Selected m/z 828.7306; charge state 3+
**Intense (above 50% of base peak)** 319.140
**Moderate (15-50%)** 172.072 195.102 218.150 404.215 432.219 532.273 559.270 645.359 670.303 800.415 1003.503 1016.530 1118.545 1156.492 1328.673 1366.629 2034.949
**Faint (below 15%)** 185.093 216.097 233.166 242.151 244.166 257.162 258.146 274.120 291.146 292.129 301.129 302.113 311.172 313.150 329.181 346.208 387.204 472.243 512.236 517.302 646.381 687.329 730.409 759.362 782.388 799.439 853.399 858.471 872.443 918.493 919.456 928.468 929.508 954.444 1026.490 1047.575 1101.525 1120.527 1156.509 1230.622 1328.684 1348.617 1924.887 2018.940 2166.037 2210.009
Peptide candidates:
1. NGFIQSLKDDPSQSANVLGEAQK plus a potassium ion in place of a proton (+37.956 Da), site not determined (probable)
From protein: Immunoglobulin G-binding protein A (spa, P38507)
Organism: Staphylococcus aureus
Annotation: 319.140: b_3 | 172.072: b_2 | 532.273: y_5 | 645.359: y_6 | 1016.530: y_10 | 2034.949: y_19-H2O | 1003.503: b_9 | 432.219: b_4 | 346.208: y_3 | 1924.887: y_18 | 858.471: y_8 | 258.146: y_2-NH3 | 329.181: y_3-NH3 | 302.113: b_3-NH3 | 242.151: IQ internal | 2166.037: y_20 | 291.146: a_3 | 1156.509: b_10 | 929.508: y_9 | 313.150: PSQ internal | 216.097: QS internal | 301.129: b_3-H2O | 185.093: PS internal | 257.162: y_2-H2O | 919.456: y_17^2+ | 954.444: y_18-NH3^2+ | 2210.009: b_21 | 1328.684: y_13

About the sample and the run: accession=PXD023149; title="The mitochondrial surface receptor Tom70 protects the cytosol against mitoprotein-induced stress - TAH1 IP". The specimen is from Saccharomyces cerevisiae. Experimental condition: material: cell lysate; extract: GFP-Trap immunoprecipitate. Digestion was done with trypsin. Data acquired on Q Exactive HF. Note that fragments of known charge are reported as if singly charged.